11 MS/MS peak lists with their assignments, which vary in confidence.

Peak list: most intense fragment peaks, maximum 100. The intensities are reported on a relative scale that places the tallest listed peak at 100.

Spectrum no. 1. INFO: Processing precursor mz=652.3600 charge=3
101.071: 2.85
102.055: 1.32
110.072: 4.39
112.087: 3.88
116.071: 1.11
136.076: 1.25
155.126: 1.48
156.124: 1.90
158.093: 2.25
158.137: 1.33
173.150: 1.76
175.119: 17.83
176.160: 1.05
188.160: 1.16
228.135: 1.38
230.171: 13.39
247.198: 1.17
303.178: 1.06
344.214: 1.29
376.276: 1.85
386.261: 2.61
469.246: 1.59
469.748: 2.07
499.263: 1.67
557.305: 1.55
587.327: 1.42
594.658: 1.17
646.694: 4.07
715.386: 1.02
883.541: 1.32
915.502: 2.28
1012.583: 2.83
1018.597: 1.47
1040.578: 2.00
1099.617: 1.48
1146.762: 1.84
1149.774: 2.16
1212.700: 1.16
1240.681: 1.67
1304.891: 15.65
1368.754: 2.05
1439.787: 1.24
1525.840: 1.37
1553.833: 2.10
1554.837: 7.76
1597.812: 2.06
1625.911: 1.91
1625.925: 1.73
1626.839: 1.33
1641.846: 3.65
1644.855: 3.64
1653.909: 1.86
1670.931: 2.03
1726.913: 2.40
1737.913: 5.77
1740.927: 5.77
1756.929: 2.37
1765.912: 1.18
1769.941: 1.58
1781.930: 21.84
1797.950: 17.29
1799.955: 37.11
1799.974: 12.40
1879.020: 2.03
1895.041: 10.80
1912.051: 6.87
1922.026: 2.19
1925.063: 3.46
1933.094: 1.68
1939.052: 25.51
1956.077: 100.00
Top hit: (tmt)-NK(tmt)STESLQANVQR + a sodium ion in place of a proton (+21.982 Da) (site open) (about even)
Ions assigned: 175.119: y1 +R, 303.178: y2 +Q, 587.327: y5 +ANV, 715.386: y6 +Q, 915.502: y8 +SL, 344.214: b1 +(tmt)-N, 1040.578: b5, 1368.754: b8 +SLQ, 1439.787: b9 +A, 1553.833: b10 +N, 158.093: y1-NH3, 499.263: y4-NH3, 1012.583: a5, 1525.840: a10, 101.071: immonium Q, 112.087: immonium R-NH3, 230.171: whole tag

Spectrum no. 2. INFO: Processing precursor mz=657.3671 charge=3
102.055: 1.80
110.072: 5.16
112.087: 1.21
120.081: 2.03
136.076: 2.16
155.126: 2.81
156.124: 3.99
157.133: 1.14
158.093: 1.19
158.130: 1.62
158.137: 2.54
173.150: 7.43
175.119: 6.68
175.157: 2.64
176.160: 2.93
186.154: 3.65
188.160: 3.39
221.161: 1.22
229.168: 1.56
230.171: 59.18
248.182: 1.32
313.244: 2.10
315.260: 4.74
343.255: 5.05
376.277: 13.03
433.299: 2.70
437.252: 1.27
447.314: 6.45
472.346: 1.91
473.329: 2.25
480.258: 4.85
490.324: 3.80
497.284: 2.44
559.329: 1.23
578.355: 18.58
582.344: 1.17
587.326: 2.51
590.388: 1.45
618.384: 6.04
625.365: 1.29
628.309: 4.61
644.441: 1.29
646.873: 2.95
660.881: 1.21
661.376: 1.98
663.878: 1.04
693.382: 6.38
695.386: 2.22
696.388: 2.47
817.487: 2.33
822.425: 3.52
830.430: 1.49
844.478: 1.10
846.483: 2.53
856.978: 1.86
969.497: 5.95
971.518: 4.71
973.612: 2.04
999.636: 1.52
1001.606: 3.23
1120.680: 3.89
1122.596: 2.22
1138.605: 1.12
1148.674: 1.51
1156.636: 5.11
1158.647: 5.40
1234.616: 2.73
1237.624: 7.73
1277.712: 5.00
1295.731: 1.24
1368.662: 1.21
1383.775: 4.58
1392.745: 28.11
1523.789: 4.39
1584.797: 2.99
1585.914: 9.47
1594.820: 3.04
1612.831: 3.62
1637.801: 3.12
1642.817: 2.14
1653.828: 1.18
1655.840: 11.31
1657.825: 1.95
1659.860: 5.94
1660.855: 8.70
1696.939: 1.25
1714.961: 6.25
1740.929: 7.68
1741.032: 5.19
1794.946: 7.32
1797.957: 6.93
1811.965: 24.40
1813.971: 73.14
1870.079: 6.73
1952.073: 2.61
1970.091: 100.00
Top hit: (tmt)-EK(succ)GK(tmt)FEDMAK(tmt) (highly likely)
Calculated monoisotopic mass: 1969.0799 Da; Cleavages seen: 8 of 9; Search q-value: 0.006; Residues the ladder does not order: E1-K2
Ions assigned: 376.277: y1 +K(tmt), 447.314: y2 +A, 578.355: y3 +M, 693.382: y4 +D, 822.425: y5 +E, 969.497: y6 +F, 663.878: y7 2+ +K(tmt), 1383.775: y8 +G, 587.326: b2 +(tmt)-EK(succ), 1001.606: b4 +GK(tmt), 1148.674: b5 +F, 1277.712: b6 +E, 1392.745: b7 +D, 1523.789: b8 +M, 1594.820: b9 +A, 559.329: a2, 973.612: a4, 1120.680: a5, 1970.091: precursor, 102.055: immonium E, 120.081: immonium F, 230.171: whole tag

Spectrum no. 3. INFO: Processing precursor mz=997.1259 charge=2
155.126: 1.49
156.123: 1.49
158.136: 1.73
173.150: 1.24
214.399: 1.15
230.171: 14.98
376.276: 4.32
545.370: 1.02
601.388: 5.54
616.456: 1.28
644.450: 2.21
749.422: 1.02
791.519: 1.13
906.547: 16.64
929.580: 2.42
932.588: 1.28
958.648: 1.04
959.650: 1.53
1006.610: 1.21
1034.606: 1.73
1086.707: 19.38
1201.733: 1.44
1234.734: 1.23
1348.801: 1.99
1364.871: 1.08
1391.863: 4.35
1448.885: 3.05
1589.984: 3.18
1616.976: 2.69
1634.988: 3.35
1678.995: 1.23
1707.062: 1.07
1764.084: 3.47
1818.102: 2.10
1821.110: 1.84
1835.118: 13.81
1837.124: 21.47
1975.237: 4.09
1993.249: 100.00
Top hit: (tmt)-GK(tmt)FDGAK(tmt)GPAK(tmt) picked at isotope +1 (almost certain)
Calculated monoisotopic mass: 1991.2339 Da; Cleavages seen: 7 of 10; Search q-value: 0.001; Species: Homo sapiens; Residues the ladder does not order: G1-K2, G5-A6, P9-A10
Ions assigned: 376.276: y1 +K(tmt), 601.388: y4 +GPA, 958.648: y5 +K(tmt), 1086.707: y7 +GA, 1201.733: y8 +D, 1348.801: y9 +F, 644.450: b2 +(tmt)-GK(tmt), 791.519: b3 +F, 906.547: b4 +D, 1034.606: b6 +GA, 1391.863: b7 +K(tmt), 1448.885: b8 +G, 1616.976: b10 +PA, 616.456: a2, 1006.610: a6, 230.171: whole tag, 959.650: y5 iso1

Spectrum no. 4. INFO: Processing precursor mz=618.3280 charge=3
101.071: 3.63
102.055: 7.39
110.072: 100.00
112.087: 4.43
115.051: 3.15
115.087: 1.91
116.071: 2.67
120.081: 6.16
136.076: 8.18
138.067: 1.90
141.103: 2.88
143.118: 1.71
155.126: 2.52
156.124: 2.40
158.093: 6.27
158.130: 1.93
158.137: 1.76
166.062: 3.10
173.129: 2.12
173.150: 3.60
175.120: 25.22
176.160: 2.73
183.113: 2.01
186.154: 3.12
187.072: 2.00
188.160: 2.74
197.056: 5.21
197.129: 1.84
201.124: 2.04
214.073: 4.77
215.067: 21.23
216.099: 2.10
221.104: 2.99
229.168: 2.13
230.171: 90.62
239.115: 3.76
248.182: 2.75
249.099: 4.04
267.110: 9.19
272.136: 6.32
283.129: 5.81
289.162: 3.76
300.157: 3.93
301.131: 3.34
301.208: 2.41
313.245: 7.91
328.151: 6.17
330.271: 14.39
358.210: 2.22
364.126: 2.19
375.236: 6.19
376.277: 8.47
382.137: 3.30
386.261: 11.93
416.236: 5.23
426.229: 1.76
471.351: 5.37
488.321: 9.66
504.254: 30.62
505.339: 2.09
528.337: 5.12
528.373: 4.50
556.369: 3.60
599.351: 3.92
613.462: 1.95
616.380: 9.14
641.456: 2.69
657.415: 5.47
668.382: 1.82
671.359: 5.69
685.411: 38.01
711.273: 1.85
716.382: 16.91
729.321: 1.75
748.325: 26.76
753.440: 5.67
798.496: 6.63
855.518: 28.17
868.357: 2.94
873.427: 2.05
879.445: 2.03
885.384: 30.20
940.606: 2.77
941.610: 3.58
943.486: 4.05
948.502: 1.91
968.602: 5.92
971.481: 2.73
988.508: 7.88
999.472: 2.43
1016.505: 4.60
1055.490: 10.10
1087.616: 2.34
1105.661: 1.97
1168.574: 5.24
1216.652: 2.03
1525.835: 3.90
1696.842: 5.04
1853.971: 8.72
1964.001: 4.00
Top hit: (tmt)-NIK(succ)LGIHEDSQNR (highly likely)
Calculated monoisotopic mass: 1851.9642 Da; Cleavages seen: 8 of 12; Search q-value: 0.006; Species: Homo sapiens; Residues the ladder does not order: N1-K3, E8-D9, S10-Q11
Ions assigned: 175.120: y1 +R, 289.162: y2 +N, 504.254: y4 +SQ, 748.325: y6 +ED, 885.384: y7 +H, 1055.490: y9 +GI, 1168.574: y10 +L, 685.411: b3 +(tmt)-NIK(succ), 798.496: b4 +L, 855.518: b5 +G, 968.602: b6 +I, 1105.661: b7 +H, 158.093: y1-NH3, 272.136: y2-NH3, 868.357: y7-NH3, 668.382: b3-NH3, 657.415: a3, 940.606: a6, 216.099: int. SQ, 239.115: int. HE-CO, 249.099: int. HE-H2O, 267.110: int. HE, 364.126: int. HED-H2O, 382.137: int. HED, 101.071: immonium Q, 102.055: immonium E, 110.072: immonium H, 112.087: immonium R-NH3, 230.171: whole tag

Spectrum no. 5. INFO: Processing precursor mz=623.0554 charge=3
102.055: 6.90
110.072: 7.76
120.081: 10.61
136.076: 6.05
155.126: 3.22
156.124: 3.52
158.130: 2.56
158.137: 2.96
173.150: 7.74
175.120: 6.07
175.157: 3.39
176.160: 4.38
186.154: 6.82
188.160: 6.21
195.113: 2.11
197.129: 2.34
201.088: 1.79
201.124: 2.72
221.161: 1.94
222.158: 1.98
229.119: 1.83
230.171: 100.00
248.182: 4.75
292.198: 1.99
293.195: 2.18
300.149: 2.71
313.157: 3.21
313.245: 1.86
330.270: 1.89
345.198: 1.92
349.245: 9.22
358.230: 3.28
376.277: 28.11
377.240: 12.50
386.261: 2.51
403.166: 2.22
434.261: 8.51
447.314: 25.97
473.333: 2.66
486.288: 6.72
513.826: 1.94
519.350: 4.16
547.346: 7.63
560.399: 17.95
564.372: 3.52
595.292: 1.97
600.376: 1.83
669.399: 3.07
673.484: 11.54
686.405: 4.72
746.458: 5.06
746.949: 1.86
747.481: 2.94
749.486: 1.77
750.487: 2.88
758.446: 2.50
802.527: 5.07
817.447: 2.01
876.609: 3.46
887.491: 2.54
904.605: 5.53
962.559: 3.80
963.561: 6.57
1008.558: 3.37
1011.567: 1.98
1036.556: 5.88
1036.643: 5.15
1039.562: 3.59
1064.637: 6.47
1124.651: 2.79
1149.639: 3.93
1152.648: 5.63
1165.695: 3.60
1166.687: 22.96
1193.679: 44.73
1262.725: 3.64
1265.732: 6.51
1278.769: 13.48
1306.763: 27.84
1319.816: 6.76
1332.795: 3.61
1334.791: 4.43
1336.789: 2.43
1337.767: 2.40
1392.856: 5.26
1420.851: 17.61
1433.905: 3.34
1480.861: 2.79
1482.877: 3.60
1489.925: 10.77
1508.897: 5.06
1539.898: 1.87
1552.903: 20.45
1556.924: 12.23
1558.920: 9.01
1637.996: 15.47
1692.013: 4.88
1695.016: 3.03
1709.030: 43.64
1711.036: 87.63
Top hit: (tmt)-FGLK(tmt)C(cam)ELLAK(tmt) picked at isotope +1 (almost certain)
Calculated monoisotopic mass: 1865.1417 Da; Cleavages seen: 9 of 9; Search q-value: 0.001; Species: Homo sapiens; Residues the ladder does not order: none
Ions assigned: 376.277: y1 +K(tmt), 447.314: y2 +A, 560.399: y3 +L, 673.484: y4 +L, 802.527: y5 +E, 962.559: y6 +C(cam), 1319.816: y7 +K(tmt), 1489.925: y9 +GL, 377.240: b1 +(tmt)-F, 434.261: b2 +G, 547.346: b3 +L, 904.605: b4 +K(tmt), 1064.637: b5 +C(cam), 1193.679: b6 +E, 1306.763: b7 +L, 349.245: a1, 519.350: a3, 876.609: a4, 1036.643: a5, 1278.769: a7, 403.166: int. C(cam)EL, 102.055: immonium E, 120.081: immonium F, 230.171: whole tag, 963.561: y6 iso1

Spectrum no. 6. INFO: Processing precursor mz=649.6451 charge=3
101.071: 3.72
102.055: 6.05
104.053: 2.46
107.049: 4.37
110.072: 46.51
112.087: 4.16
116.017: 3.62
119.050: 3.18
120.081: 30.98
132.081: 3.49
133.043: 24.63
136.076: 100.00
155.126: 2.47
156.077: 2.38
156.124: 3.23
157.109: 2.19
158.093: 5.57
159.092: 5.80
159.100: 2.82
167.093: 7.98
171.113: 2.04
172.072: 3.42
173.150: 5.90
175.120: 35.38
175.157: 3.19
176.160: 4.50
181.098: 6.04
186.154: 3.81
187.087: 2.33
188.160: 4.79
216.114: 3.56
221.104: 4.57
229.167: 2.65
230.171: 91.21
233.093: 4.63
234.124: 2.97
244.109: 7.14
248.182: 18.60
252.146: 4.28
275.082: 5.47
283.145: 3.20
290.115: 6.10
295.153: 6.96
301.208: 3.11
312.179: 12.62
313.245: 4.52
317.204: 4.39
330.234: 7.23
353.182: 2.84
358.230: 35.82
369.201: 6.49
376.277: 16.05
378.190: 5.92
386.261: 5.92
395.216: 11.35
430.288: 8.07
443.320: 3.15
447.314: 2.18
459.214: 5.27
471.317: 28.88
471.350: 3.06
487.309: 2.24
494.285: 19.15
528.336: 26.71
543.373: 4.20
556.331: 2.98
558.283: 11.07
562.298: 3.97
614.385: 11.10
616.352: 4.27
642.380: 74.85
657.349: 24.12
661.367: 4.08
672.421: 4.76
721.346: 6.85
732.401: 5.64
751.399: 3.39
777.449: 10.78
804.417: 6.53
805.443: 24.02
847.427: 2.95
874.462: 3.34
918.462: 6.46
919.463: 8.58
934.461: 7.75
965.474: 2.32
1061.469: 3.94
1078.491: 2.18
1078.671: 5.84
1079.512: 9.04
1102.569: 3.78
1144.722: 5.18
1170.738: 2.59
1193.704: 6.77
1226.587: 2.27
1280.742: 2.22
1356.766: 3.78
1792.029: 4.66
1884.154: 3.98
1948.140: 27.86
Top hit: (tmt)-QLGNYC(cam)NFYVM(ox)HR (almost certain)
Calculated monoisotopic mass: 1945.9130 Da; Cleavages seen: 12 of 12; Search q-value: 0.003; Species: Homo sapiens; Cleavage: one end was not made by the enzyme; Residues the ladder does not order: none
Ions assigned: 175.120: y1 +R, 312.179: y2 +H, 459.214: y3 +M(ox), 558.283: y4 +V, 721.346: y5 +Y, 358.230: b1 +(tmt)-Q, 471.317: b2 +L, 528.336: b3 +G, 642.380: b4 +N, 805.443: b5 +Y, 965.474: b6 +C(cam), 1079.512: b7 +N, 1226.587: b8 +F, 157.109: y1-H2O, 158.093: y1-NH3, 295.153: y2-NH3, 395.216: y3-CH4SO, 494.285: y4-CH4SO, 657.349: y5-CH4SO, 804.417: y6-CH4SO, 918.462: y7-CH4SO, 1078.491: y8-CH4SO, 330.234: a1, 443.320: a2, 614.385: a4, 777.449: a5, 171.113: int. LG, 172.072: int. GN, 275.082: int. C(cam)N, 101.071: immonium Q, 104.053: immonium M, 110.072: immonium H, 112.087: immonium R-NH3, 120.081: immonium F, 133.043: immonium C(cam), 136.076: immonium Y, 230.171: whole tag

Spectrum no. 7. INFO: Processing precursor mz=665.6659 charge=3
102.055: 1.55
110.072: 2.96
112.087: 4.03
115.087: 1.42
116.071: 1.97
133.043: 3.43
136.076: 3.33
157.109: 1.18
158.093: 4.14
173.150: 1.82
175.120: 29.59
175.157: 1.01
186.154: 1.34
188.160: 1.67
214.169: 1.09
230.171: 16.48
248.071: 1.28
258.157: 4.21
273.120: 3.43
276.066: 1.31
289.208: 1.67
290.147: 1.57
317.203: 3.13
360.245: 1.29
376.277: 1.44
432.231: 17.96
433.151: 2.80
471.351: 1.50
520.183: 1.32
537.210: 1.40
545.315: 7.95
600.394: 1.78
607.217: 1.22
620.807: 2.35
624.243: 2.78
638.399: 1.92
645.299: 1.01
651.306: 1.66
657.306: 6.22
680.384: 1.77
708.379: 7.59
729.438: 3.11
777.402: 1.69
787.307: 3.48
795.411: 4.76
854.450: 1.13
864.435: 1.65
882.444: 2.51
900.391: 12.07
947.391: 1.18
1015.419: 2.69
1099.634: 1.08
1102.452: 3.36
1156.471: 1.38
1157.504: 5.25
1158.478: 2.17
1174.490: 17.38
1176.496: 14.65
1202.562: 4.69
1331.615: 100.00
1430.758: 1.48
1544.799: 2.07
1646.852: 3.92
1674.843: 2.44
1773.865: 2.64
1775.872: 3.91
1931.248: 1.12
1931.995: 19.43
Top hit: K(tmt)IEEVRDAMENEM(ox)R (less likely); else K(tmt)IEEVRDAM(ox)ENEMR (less likely); else (tmt)-KIEEVRDAMENEM(ox)R (less likely)
Ions assigned (top candidate): 175.120: y1 +R, 471.351: b2 +K(tmt)I, 600.394: b3 +E, 729.438: b4 +E, 1099.634: b7 +VRD, 1430.758: b10 +AME, 1544.799: b11 +N, 157.109: y1-H2O, 158.093: y1-NH3, 258.157: y2-CH4SO, 947.391: y8-CH4SO, 1202.562: y10-CH4SO, 102.055: immonium E, 112.087: immonium R-NH3, 230.171: whole tag

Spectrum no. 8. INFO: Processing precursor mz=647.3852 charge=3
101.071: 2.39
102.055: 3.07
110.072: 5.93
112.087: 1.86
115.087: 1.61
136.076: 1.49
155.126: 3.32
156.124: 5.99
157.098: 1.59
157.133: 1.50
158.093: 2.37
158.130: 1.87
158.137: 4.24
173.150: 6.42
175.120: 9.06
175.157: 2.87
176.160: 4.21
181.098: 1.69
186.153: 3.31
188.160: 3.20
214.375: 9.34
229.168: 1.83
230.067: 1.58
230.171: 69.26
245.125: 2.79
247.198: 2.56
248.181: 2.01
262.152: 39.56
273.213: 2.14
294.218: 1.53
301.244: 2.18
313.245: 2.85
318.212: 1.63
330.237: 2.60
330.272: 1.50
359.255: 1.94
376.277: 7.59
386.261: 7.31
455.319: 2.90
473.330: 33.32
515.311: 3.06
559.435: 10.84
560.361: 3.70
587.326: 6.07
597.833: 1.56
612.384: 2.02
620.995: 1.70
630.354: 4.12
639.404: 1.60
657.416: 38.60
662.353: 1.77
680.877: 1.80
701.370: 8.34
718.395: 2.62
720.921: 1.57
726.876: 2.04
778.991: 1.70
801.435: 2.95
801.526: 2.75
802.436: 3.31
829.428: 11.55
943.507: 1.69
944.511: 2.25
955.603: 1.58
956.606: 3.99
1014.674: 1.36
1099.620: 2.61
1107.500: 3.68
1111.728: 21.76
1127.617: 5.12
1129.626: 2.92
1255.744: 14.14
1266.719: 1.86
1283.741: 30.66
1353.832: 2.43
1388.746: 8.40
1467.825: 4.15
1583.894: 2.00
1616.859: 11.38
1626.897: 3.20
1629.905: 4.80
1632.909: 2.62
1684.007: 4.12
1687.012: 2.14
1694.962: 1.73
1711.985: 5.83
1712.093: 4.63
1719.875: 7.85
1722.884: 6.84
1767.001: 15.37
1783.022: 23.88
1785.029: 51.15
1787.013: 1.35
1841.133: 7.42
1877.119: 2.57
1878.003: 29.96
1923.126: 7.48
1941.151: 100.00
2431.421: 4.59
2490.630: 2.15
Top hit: (tmt)-EK(succ)NQPK(tmt)PSPK(tmt) (highly likely)
Calculated monoisotopic mass: 1939.1347 Da; Cleavages seen: 8 of 9; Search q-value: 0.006; Species: Homo sapiens; Residues the ladder does not order: E1-K2
Ions assigned: 376.277: y1 +K(tmt), 473.330: y2 +P, 560.361: y3 +S, 657.416: y4 +P, 1014.674: y5 +K(tmt), 1111.728: y6 +P, 1353.832: y8 +NQ, 587.326: b2 +(tmt)-EK(succ), 701.370: b3 +N, 829.428: b4 +Q, 1283.741: b6 +PK(tmt), 1467.825: b8 +PS, 455.319: y2-H2O, 639.404: y4-H2O, 1266.719: b6-NH3, 801.435: a4, 1255.744: a6, 101.071: immonium Q, 102.055: immonium E, 230.171: whole tag

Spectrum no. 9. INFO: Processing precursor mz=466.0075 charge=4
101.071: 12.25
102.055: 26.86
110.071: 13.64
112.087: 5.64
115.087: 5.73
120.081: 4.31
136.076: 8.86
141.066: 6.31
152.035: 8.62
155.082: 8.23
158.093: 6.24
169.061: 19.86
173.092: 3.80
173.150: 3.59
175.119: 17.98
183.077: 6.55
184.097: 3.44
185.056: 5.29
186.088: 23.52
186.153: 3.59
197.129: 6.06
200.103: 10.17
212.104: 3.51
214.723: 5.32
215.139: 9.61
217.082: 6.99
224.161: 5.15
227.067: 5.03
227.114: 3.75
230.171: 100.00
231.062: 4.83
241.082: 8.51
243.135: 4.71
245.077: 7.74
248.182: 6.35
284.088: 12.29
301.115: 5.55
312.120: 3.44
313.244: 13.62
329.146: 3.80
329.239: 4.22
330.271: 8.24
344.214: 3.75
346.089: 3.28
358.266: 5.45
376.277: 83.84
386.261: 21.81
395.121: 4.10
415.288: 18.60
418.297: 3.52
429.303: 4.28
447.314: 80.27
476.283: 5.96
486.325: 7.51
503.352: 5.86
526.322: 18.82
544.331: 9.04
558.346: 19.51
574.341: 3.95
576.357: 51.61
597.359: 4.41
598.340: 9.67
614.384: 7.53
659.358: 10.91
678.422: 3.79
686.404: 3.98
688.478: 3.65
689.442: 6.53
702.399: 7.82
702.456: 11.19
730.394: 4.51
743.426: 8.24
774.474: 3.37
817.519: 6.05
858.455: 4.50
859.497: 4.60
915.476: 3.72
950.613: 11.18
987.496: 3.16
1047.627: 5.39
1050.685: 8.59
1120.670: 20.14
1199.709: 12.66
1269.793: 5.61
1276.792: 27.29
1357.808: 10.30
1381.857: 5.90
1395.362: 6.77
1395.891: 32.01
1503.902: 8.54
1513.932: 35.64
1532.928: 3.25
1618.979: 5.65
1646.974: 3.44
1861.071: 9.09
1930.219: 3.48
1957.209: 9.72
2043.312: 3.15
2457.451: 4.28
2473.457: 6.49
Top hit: GQDEGK(tmt)AQELEAK(tmt) (almost certain)
Calculated monoisotopic mass: 1859.9995 Da; Cleavages seen: 7 of 12; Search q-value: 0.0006; Species: Homo sapiens; Residues the ladder does not order: G1-Q2, E4-A7, Q8-E9
Ions assigned: 376.277: y1 +K(tmt), 447.314: y2 +A, 224.161: y2 2+, 576.357: y3 +E, 689.442: y4 +L, 186.088: b2 +GQ, 301.115: b3 +D, 915.476: b7, 358.266: y1-H2O, 429.303: y2-H2O, 558.346: y3-H2O, 1357.808: y8-NH3, 169.061: b2-NH3, 284.088: b3-NH3, 158.093: a2, 329.146: int. AQE, 486.325: int. GK(tmt)A, 526.322: int. EGK(tmt)-H2O, 544.331: int. EGK(tmt), 614.384: int. GK(tmt)AQ, 659.358: int. DEGK(tmt), 686.404: int. K(tmt)AQE, 101.071: immonium Q, 102.055: immonium E, 230.171: whole tag

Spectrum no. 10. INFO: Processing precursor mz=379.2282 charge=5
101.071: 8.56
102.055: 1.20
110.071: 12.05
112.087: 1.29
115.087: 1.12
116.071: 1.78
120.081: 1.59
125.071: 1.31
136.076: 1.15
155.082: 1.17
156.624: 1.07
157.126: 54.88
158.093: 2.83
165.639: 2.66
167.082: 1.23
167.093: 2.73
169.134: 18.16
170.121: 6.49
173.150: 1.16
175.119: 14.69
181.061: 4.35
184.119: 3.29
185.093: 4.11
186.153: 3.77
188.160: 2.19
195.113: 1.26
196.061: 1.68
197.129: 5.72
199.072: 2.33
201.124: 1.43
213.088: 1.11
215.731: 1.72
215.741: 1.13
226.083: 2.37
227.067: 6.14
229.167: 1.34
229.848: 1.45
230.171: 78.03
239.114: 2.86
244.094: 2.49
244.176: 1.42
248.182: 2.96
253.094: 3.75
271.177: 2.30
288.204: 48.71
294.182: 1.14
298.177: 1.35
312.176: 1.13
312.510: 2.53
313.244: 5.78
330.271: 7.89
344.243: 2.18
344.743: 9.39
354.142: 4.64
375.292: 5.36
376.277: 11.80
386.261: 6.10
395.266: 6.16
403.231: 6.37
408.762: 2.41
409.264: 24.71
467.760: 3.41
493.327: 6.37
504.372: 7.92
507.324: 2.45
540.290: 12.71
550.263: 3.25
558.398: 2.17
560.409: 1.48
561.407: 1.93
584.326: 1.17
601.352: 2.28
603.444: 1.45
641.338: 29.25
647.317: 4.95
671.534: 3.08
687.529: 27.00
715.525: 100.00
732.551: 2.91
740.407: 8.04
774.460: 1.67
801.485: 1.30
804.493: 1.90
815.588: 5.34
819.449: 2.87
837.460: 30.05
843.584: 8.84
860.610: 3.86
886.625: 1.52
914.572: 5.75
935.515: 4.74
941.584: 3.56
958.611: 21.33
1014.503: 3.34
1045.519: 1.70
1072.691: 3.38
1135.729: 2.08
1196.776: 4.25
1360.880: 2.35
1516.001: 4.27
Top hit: K(tmt)K(tmt)QDPPVTHDLR (highly likely); else (tmt)-KK(tmt)QDPPVTHDLR (less likely)
Calculated monoisotopic mass: 1891.1045 Da; Cleavages seen: 10 of 11; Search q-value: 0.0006; Species: Homo sapiens; Residues the ladder does not order: none
Ions assigned (top candidate): 175.119: y1 +R, 288.204: y2 +L, 403.231: y3 +D, 540.290: y4 +H, 641.338: y5 +T, 740.407: y6 +V, 837.460: y7 +P, 467.760: y8 2+ +P, 312.176: y8 3+, 715.525: b2 +K(tmt)K(tmt), 843.584: b3 +Q, 958.611: b4 +D, 158.093: y1-NH3, 271.177: y2-NH3, 819.449: y7-H2O, 941.584: b4-NH3, 330.271: a1, 687.529: a2, 815.588: a3, 169.134: int. PV-CO, 185.093: int. DP-CO, 195.113: int. PP, 197.129: int. PV, 201.124: int. VT, 213.088: int. DP, 239.114: int. TH, 244.094: int. QD, 253.094: int. HD, 294.182: int. PPV, 298.177: int. PVT, 354.142: int. THD, 550.263: int. PVTHD, 601.352: int. K(tmt)QD, 647.317: int. PPVTHD, 101.071: immonium Q, 110.071: immonium H, 112.087: immonium R-NH3, 230.171: whole tag

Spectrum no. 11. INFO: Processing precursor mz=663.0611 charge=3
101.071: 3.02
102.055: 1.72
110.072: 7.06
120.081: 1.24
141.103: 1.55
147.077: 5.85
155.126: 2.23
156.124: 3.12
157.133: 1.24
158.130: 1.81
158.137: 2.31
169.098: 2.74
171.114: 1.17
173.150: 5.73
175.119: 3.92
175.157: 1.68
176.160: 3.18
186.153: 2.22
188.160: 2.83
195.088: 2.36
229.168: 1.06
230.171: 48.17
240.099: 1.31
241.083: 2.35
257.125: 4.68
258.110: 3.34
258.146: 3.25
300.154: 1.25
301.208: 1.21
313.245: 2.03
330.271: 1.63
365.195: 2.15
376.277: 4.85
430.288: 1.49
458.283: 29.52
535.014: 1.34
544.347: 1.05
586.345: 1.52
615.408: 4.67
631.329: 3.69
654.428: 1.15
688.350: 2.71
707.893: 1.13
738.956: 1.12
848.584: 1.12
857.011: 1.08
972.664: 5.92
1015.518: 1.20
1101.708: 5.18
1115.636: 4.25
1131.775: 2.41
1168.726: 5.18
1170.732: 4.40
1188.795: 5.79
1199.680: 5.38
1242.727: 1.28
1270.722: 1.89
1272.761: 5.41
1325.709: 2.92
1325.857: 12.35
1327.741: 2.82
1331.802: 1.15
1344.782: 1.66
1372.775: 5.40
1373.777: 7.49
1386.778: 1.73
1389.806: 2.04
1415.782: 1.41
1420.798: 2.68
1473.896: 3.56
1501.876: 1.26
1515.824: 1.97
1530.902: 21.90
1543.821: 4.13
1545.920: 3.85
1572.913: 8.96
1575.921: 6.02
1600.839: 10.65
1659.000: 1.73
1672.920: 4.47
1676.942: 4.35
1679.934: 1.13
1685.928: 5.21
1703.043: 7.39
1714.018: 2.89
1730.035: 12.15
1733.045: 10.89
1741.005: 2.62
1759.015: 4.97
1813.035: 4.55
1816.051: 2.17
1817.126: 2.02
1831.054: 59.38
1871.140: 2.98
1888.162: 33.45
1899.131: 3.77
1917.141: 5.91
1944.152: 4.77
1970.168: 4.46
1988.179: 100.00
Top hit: (tmt)-K(succ)PTTEEK(tmt)K(tmt)PAA (about even)
Ions assigned: 258.146: y3 +PAA, 615.408: y4 +K(tmt), 972.664: y5 +K(tmt), 1101.708: y6 +E, 1331.802: y8 +TE, 458.283: b1 +(tmt)-K(succ), 1015.518: b6, 1372.775: b7 +K(tmt), 1730.035: b8 +K(tmt), 857.011: b8-NH3 2+, 430.288: a1, 1344.782: a7, 102.055: immonium E, 230.171: whole tag, 1373.777: b7 iso1

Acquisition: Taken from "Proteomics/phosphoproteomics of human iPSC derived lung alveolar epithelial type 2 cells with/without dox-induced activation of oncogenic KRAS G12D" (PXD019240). The biological source of the sample is Homo sapiens. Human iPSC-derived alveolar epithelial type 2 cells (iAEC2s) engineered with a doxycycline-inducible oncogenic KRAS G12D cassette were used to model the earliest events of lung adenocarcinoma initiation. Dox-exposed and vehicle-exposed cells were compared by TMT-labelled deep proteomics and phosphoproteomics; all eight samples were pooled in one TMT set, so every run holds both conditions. Protease used: trypsin. The measurements were made on Q Exactive HF-X. Peaks come from MaxQuant's processed lists, in which most multiply charged fragments are given as 1+.